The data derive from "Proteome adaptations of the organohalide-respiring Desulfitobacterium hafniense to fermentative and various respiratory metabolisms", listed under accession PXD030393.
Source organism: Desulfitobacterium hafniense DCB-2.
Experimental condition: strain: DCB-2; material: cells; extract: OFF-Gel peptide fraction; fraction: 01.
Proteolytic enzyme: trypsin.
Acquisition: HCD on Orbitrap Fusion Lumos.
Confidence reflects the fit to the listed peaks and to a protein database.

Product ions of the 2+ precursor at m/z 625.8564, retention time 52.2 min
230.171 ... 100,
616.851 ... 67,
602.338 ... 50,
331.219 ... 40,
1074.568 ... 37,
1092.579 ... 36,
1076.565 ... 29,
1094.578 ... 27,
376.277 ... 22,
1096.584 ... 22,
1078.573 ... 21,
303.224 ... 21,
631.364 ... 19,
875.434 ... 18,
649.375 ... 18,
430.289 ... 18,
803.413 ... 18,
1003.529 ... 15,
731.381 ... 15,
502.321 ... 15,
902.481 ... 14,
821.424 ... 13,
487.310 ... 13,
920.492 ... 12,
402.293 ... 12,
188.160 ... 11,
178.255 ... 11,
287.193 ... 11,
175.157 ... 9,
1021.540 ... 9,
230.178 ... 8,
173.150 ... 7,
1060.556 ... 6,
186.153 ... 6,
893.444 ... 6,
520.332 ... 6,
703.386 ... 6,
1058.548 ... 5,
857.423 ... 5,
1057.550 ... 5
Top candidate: EK(tmt)DEGSK(tmt) (0.90)
Molecular formula: C47[13C]8H93N11[15N]2O19
Share of listed intensity explained: 45%
Protein's organism: Desulfitobacterium hafniense
Measured neutral mass: 1249.698 Da
Annotated peaks:
376.277  y1
520.332  y3
649.375  y4
487.310  b2
602.338  b3
731.381  b4
875.434  b6
502.321  y3-H2O
631.364  y4-H2O
857.423  b6-H2O
703.386  a4
616.851  precursor-H2O++
230.171  whole tag